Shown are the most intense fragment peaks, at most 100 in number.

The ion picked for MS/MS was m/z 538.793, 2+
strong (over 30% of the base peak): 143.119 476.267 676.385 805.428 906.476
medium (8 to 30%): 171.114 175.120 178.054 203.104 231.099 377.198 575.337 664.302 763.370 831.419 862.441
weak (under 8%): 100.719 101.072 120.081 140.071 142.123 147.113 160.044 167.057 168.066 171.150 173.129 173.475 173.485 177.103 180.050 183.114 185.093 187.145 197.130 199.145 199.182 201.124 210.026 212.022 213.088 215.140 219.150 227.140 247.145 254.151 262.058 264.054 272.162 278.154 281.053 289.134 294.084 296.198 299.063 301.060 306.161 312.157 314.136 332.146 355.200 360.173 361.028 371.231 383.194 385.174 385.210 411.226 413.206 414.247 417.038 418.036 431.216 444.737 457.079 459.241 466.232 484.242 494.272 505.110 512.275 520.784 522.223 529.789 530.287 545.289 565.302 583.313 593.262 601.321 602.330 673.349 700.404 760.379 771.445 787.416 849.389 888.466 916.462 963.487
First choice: AVTETVVAMR
Reliability: high
Also possible: none close
PTMs: none
Elemental formula: C45H81N13O15S
Cleavages seen: 8 of 9
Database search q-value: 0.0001
Protein match: Methyl-accepting chemotaxis protein (DVU_0591, Q72EI7)
Protein positions: 441-450
Precursor neutral mass: 1075.571 Da
Peak annotations: 175.120: y1; 306.161: y2; 377.198: y3; 476.267: y4; 575.337: y5; 676.385: y6; 805.428: y7; 906.476: y8; 171.114: b2; 272.162: b3; 601.321: b6; 289.134: y2-NH3; 360.173: y3-NH3; 459.241: y4-NH3; 787.416: y7-H2O; 888.466: y8-H2O; 444.737: y8-H2O++; 494.272: y9-H2O++; 254.151: b3-H2O; 383.194: b4-H2O; 484.242: b5-H2O; 583.313: b6-H2O; 143.119: a2; 529.789: p-H2O++; 530.287: p-NH3++; 171.150: internal VV-CO; 173.129: internal VT-CO; 183.114: internal VT-H2O; 199.145: internal VV; 201.124: internal VT; 203.104: internal TE-CO; 213.088: internal TE-H2O; 231.099: internal TE; 314.136: internal TET-H2O; 332.146: internal TET; 371.231: internal TVVA; 431.216: internal VTET

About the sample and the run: Species: Nitratidesulfovibrio vulgaris str. Hildenborough. The sample was digested using trypsin. Precursors were fragmented using HCD; instrument: Orbitrap Fusion.